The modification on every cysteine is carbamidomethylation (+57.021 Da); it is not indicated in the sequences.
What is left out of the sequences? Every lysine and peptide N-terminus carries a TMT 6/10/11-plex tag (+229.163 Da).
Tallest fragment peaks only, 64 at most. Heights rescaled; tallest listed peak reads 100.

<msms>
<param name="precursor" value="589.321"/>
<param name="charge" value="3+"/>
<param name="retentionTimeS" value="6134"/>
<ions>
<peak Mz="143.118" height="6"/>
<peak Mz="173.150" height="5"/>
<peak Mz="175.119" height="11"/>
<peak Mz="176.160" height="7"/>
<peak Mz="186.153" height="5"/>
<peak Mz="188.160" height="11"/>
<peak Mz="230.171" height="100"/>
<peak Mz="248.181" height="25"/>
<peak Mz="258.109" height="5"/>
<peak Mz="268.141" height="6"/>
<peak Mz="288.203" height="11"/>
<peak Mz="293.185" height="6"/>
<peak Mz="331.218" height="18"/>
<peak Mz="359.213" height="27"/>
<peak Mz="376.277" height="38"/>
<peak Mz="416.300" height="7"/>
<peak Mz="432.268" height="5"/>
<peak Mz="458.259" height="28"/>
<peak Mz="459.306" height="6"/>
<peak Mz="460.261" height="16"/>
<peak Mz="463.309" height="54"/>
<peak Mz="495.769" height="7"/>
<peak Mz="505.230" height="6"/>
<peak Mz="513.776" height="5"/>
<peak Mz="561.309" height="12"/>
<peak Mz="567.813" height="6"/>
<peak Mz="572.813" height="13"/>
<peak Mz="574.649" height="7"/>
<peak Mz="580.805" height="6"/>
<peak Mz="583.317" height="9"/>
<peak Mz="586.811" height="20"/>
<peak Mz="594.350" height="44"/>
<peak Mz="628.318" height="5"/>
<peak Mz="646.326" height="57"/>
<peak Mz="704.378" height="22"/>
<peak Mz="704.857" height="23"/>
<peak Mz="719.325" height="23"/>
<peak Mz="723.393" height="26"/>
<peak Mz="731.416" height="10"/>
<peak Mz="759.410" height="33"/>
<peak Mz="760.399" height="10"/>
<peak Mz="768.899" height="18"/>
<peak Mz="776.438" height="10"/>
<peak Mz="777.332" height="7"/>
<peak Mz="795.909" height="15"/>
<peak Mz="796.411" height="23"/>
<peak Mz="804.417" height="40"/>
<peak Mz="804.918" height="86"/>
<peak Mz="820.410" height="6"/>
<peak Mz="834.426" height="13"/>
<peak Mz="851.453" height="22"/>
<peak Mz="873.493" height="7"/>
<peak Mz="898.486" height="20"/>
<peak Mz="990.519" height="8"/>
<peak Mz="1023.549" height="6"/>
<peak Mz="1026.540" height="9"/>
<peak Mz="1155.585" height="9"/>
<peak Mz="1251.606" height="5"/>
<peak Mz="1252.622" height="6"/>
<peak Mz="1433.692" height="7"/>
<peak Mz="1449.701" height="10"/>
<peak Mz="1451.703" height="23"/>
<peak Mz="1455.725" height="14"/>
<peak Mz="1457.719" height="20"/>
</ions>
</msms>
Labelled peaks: 230.17 -> intact tag | 258.11 -> internal QE | 331.22 -> a1 | 359.21 -> b1 | 376.28 -> y1 | 432.27 -> a2 | 458.26 -> b6²⁺ | 460.26 -> b2 | 463.31 -> y2 | 495.77 -> y6-NH3²⁺ | 513.78 -> b7-NH3²⁺ | 561.31 -> a3 | 583.32 -> prec-H2O³⁺ | 586.81 -> b8²⁺ | 594.35 -> y3 | 628.32 -> b4-H2O | 646.33 -> b4 | 704.38 -> y10²⁺ | 723.39 -> y4 | 731.42 -> a5 | 759.41 -> b5 | 834.43 -> y5-NH3 | 851.45 -> y5 | 898.49 -> b6-NH3 | 990.52 -> y6-NH3 | 1026.54 -> b7-NH3 | 1155.59 -> b8-NH3
Top candidate: ETEGLRQEMSK
Posterior probability: 0.99
Lower-ranked matches: n/a
Modified residues: only the fixed ones
Formula: C68[13C]8H130N18[15N]2O25S
Explained intensity: 55%
Bonds covered: 9 of 10
Species: Homo sapiens
Precursor neutral mass: 1764.941 Da

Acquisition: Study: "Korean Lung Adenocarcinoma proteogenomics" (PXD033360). The biological source of the sample is Homo sapiens. Conditions of this sample: material: lung tissue; clinical group: never-smoker lung adenocarcinoma without EGFR or ALK alteration; extract: tryptic peptides, high-pH reversed-phase fraction, global proteome; fraction: 1. Digestion: trypsin. Acquired on Q Exactive with HCD.